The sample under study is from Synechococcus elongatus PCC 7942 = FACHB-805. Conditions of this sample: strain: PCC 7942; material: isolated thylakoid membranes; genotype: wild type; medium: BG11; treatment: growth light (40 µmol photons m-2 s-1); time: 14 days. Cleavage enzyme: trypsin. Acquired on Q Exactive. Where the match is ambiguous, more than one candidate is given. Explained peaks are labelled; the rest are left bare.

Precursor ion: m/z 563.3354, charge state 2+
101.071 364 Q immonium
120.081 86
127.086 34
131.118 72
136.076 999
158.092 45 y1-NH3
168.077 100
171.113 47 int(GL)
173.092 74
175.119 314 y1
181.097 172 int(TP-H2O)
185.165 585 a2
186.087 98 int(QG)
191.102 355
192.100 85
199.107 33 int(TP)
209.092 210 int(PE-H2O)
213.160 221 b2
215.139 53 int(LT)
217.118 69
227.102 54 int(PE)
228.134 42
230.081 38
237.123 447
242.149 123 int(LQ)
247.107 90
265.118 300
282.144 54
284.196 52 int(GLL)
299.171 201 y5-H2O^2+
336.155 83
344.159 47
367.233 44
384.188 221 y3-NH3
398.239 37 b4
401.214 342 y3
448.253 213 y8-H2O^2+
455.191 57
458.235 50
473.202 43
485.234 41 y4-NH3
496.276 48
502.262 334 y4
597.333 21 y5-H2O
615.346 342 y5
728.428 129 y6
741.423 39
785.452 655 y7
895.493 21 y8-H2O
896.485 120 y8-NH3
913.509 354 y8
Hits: {"VLQGLLTPER": 0.99}
Mods: none | Mass error: +0.8 ppm | Matched intensity: 62% | Bond coverage: 7 of 9 | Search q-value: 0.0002